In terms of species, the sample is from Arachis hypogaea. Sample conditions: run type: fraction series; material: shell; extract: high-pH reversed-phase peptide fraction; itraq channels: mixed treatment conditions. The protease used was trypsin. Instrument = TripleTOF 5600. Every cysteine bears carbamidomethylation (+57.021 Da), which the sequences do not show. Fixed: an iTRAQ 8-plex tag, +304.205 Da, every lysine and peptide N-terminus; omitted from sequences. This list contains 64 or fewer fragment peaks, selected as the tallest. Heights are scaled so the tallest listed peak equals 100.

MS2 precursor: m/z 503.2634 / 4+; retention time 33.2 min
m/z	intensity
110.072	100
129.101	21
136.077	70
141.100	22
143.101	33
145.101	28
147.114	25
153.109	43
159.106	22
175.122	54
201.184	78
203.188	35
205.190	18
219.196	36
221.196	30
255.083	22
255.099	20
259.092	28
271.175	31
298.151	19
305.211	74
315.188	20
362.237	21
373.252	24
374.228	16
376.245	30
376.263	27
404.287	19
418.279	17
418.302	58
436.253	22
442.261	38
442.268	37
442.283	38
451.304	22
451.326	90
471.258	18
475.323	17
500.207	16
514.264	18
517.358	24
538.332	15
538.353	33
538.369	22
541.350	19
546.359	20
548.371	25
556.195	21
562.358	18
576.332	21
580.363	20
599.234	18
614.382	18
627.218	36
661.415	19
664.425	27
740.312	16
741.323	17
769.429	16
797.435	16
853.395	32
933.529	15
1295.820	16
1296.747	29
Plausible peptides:
- AVSVAVFAEGAEAEEAR (0.45)
- something unlisted (0.55)
Neutral mass: 2009.024 Da
Annotation:
110.072	100	n/a
129.101	21	n/a
136.077	70	n/a
141.100	22	n/a
143.101	33	n/a
145.101	28	n/a
147.114	25	n/a
153.109	43	n/a
159.106	22	n/a
175.122	54	y1
201.184	78	n/a
203.188	35	n/a
205.190	18	n/a
219.196	36	n/a
221.196	30	n/a
255.083	22	n/a
255.099	20	n/a
259.092	28	n/a
271.175	31	n/a
298.151	19	n/a
305.211	74	n/a
315.188	20	n/a
362.237	21	n/a
373.252	24	n/a
374.228	16	n/a
376.245	30	b1
376.263	27	n/a
404.287	19	n/a
418.279	17	n/a
418.302	58	n/a
436.253	22	n/a
442.261	38	n/a
442.268	37	n/a
442.283	38	n/a
451.304	22	n/a
451.326	90	n/a
471.258	18	n/a
475.323	17	b2
500.207	16	n/a
514.264	18	n/a
517.358	24	n/a
538.332	15	n/a
538.353	33	n/a
538.369	22	n/a
541.350	19	n/a
546.359	20	n/a
548.371	25	n/a
556.195	21	n/a
562.358	18	b3
576.332	21	n/a
580.363	20	n/a
599.234	18	n/a
614.382	18	n/a
627.218	36	n/a
661.415	19	b4
664.425	27	n/a
740.312	16	n/a
741.323	17	n/a
769.429	16	n/a
797.435	16	n/a
853.395	32	n/a
933.529	15	n/a
1295.820	16	n/a
1296.747	29	n/a